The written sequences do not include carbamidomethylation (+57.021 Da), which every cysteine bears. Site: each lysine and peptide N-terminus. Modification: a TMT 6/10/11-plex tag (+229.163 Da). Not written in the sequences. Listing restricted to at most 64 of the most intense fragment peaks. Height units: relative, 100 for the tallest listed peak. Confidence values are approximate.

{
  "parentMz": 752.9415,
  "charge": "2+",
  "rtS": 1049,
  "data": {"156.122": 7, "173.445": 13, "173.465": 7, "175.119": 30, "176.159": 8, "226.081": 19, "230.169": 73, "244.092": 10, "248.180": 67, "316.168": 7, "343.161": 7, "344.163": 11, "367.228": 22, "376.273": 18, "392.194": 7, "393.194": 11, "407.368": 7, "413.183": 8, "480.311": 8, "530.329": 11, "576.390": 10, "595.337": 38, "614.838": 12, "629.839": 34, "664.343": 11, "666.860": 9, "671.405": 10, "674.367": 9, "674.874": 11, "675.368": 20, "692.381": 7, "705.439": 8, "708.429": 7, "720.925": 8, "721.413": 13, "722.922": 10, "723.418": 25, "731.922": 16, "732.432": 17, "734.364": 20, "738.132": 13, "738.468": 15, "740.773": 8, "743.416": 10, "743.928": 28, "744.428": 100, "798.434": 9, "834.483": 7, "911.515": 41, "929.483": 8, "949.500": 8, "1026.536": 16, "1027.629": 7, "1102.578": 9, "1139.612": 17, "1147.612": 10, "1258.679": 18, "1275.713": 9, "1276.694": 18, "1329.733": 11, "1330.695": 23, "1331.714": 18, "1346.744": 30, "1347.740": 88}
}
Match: GLRDEELSK, probability 98%
Modified residues: only the fixed ones | Calculated mass: 1503.8663 Da | Intensity explained: 23% | Backbone bonds with an ion: 5 of 8 | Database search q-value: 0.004 | Precursor neutral mass: 1503.868 Da
Ion assignments: [(230.169, "intact tag"), (376.273, "y1"), (576.390, "y3"), (671.405, "b4"), (705.439, "y4"), (743.928, "precursor-H2O 2+"), (744.428, "precursor-NH3 2+"), (834.483, "y5"), (929.483, "b6"), (949.500, "y6")]

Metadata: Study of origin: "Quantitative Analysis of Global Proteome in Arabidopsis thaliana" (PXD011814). The sample was sourced from Arabidopsis thaliana. The digest was prepared with trypsin. Note that the data were acquired on Q Exactive with HCD fragmentation.